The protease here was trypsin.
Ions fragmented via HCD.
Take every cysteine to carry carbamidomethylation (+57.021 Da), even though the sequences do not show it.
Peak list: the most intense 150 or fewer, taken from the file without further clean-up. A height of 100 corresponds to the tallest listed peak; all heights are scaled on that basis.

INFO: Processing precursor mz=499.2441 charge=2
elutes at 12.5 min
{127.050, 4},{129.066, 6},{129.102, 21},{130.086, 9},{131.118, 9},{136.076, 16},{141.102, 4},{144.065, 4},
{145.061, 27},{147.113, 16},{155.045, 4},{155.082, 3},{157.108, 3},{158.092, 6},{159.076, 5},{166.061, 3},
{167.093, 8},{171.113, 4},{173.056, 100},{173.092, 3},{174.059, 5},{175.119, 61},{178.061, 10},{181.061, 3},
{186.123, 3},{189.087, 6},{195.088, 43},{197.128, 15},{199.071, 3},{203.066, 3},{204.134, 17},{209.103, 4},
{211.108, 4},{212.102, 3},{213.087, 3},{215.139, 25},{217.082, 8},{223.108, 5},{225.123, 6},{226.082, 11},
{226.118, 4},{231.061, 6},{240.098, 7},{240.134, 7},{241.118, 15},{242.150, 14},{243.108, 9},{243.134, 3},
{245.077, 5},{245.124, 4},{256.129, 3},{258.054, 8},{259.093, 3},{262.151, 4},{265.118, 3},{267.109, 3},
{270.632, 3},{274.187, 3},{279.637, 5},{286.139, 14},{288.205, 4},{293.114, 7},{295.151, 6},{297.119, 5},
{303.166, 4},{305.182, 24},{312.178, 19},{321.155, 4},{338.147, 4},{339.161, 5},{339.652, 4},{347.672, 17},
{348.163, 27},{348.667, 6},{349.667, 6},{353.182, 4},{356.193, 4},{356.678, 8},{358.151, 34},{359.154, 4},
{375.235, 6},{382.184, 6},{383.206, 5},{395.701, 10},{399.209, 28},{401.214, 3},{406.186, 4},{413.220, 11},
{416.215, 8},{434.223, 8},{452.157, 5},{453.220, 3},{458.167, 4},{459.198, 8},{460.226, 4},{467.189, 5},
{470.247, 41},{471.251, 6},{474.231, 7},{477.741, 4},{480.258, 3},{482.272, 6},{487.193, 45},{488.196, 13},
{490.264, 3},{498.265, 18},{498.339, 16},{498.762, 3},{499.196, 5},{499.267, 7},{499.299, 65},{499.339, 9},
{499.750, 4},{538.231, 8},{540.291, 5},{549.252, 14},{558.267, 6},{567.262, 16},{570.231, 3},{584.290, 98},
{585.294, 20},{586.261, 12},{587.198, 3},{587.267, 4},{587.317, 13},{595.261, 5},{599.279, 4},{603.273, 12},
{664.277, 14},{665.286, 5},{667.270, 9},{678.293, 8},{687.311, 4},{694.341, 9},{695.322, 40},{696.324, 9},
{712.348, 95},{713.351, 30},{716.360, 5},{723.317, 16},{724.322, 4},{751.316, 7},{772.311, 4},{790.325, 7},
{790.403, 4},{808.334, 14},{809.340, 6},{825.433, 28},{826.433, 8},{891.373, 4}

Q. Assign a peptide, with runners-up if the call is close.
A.
1) [Carbamyl]-EIQNASHR (very high)

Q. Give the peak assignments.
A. 145.061 -> a1, 157.108 -> y1-H2O, 158.092 -> y1-NH3, 159.076 -> internal AS, 173.056 -> b1, 174.059 -> b1 M+1, 175.119 -> y1, 242.150 -> internal IQ, 243.108 -> internal QN, 286.139 -> b2, 295.151 -> y2-NH3, 312.178 -> y2, 347.672 -> y6-H2O^2, 348.163 -> y6-NH3^2, 348.667 -> y6-NH3^2 M+1, 356.193 -> internal IQN, 356.678 -> y6^2, 382.184 -> y3-NH3, 399.209 -> y3, 413.220 -> y7^2, 453.220 -> y4-NH3, 470.247 -> y4, 471.251 -> y4 M+1, 567.262 -> y5-NH3, 584.290 -> y5, 585.294 -> y5 M+1, 599.279 -> b5, 694.341 -> y6-H2O, 695.322 -> y6-NH3, 696.324 -> y6-NH3 M+1, 712.348 -> y6, 713.351 -> y6 M+1, 825.433 -> y7, 826.433 -> y7 M+1

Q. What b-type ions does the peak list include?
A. b1, b2 and b5.